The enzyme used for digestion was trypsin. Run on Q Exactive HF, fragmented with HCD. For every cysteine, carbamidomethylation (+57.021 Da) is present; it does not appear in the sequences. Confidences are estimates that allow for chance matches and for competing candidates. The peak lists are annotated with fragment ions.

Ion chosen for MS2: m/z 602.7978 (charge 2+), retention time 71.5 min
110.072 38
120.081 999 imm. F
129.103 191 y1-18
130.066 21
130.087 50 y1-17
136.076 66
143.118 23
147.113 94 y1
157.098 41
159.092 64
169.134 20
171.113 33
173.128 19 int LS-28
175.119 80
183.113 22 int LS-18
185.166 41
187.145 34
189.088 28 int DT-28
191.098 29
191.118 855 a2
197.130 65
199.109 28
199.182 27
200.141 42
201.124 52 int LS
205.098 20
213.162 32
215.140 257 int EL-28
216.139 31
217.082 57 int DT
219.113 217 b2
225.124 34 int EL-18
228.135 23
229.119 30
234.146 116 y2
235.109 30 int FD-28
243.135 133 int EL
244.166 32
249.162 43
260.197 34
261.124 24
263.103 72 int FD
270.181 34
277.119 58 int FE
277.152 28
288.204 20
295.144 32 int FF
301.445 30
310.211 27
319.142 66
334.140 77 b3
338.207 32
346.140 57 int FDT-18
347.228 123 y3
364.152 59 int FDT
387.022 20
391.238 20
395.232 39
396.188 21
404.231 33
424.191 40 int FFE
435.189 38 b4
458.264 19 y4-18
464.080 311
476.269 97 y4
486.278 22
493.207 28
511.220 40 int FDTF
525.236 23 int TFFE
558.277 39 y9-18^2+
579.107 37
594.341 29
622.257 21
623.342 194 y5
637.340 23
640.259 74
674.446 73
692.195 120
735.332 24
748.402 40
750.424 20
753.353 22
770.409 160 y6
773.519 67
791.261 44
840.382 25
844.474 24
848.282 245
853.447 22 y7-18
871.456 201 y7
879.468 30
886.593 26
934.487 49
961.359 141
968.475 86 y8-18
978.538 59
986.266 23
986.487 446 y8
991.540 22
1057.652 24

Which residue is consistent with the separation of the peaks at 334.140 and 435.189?
The step is 101.049; threonine (T) has residue mass 101.048 and matches it.

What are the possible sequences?
AFDTFFELSK - secure
Probably co-isolated: FGNLVSTIILK, charge 2, m/z 602.87; its peaks: b2 = 205.098; y2 = 260.197; b3 = 319.142; y6 = 674.446; y7 = 773.519; y8 = 886.593